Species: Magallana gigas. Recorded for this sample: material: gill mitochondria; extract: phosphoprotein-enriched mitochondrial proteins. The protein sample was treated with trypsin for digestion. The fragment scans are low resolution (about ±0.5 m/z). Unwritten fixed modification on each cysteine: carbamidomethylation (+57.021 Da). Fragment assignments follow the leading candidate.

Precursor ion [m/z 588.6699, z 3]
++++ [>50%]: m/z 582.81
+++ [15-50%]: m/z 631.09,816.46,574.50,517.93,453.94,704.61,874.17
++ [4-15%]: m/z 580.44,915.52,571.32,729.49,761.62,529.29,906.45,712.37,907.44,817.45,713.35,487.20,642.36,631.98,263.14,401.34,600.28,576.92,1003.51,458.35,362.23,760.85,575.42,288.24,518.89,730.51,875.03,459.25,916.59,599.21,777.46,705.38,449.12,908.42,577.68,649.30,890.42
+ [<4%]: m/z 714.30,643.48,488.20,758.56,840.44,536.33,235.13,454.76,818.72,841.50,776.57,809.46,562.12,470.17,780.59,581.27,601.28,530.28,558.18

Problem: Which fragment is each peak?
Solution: y8 = 906.45 | y8++ = 453.94 | y9++ +K = 517.93 | y10++ +L = 574.50 | y11++ +L = 631.09 | y12++ +F = 704.61 | y14++ +DL = 818.72 | b4-NH3 = 487.20 | b5-NH3 = 600.28 | b6-H2O = 712.37 | parent-H2O+++ = 582.81 | b4-NH3 13C = 488.20 | b5-NH3 13C = 601.28

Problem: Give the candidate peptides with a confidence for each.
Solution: QDLFLLKPESYGILK (0.99)